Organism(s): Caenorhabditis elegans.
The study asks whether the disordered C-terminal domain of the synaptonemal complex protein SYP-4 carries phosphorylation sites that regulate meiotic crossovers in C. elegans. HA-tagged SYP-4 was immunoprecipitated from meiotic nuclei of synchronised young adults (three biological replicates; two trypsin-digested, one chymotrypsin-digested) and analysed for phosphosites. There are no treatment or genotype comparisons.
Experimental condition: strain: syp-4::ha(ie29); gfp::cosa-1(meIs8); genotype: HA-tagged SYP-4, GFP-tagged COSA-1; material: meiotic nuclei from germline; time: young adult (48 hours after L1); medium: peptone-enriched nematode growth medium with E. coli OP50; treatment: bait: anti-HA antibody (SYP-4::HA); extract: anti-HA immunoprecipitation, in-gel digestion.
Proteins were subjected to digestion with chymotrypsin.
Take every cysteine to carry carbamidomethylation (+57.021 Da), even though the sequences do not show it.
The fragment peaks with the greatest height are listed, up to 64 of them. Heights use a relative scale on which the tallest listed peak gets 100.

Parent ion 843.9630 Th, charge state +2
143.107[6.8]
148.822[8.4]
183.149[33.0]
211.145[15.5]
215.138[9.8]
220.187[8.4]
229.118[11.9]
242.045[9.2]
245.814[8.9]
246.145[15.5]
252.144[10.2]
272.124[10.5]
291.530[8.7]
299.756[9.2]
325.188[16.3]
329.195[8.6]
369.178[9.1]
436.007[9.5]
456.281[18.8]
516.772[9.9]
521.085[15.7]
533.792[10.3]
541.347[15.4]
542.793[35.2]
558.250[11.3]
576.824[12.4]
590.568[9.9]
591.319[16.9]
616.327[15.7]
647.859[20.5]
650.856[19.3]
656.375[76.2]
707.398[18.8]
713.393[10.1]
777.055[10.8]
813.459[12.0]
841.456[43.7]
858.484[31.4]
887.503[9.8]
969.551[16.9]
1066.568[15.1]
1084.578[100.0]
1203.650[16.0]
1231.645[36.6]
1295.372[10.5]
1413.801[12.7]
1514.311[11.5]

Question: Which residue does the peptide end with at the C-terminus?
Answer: That is leucine or isoleucine (L/I).

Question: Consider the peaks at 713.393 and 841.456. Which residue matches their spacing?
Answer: Spacing 128.063 -> glutamine (Q), residue mass 128.059.

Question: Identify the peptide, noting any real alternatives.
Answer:
1. TARIVDGQKDFPINL 99%

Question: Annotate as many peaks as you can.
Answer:
| m/z | ion |
|---|---|
| 183.149 | int. PI-CO |
| 211.145 | int. PI |
| 229.118 | y2-NH3 |
| 246.145 | y2 |
| 272.124 | int. VDG |
| 325.188 | int. PIN |
| 329.195 | b3 |
| 456.281 | y4 |
| 533.792 | b10-H2O++ |
| 541.347 | b5 |
| 542.793 | b10++ |
| 616.327 | b11++ |
| 656.375 | b6 |
| 713.393 | b7 |
| 813.459 | a8 |
| 841.456 | b8 |
| 969.551 | b9 |
| 1066.568 | b10-H2O |
| 1084.578 | b10 |
| 1203.650 | a11 |
| 1231.645 | b11 |

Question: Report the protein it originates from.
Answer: Serine carboxypeptidase ctsa-1.1 (ctsa-1.1, P52717), residues 172 to 186.